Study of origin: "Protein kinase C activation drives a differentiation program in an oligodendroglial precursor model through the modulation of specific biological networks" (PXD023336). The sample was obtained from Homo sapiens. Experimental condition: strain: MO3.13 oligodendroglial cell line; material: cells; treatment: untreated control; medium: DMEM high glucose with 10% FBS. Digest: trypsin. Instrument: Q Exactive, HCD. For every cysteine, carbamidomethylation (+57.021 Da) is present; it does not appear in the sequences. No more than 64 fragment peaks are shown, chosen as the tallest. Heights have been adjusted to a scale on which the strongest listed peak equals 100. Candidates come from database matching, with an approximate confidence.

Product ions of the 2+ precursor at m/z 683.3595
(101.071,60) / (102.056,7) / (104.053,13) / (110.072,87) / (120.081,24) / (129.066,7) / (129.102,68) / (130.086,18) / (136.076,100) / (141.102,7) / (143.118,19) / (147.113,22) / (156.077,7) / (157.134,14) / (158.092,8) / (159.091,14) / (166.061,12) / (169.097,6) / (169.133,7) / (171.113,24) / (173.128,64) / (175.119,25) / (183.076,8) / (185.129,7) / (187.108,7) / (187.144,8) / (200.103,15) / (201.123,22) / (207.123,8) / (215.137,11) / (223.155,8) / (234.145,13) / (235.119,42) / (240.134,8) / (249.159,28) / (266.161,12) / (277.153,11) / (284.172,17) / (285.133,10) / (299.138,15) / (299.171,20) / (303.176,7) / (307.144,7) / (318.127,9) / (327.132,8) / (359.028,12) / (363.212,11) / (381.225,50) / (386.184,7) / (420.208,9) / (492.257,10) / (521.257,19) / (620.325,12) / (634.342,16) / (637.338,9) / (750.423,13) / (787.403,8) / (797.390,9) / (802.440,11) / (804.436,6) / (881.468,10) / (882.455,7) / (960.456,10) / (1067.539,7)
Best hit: VAQWMIQQPHK
Probability: 0.99
Elemental formula: C62H96N18O15S
Calculated monoisotopic mass: 1364.7023 Da
Matched intensity: 44%
Cleavages seen: 8 of 10
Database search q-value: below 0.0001
Protein's organism: Homo sapiens
Observed mass: 1364.704 Da
Order not fixed by the main ion series: V1-A2
Annotated peaks:
ion	m/z
immonium Q	101.071
immonium M	104.053
immonium H	110.072
y1-H2O	129.102
y1-NH3	130.086
a2	143.118
y1	147.113
immonium W	159.091
b2	171.113
y2-H2O	266.161
y2	284.172
b3	299.171
y3-H2O	363.212
y3	381.225
internal-AQW	386.184
y4-NH3	492.257
y5-NH3	620.325
y5	637.338
y6	750.423
y7	881.468
y8	1067.539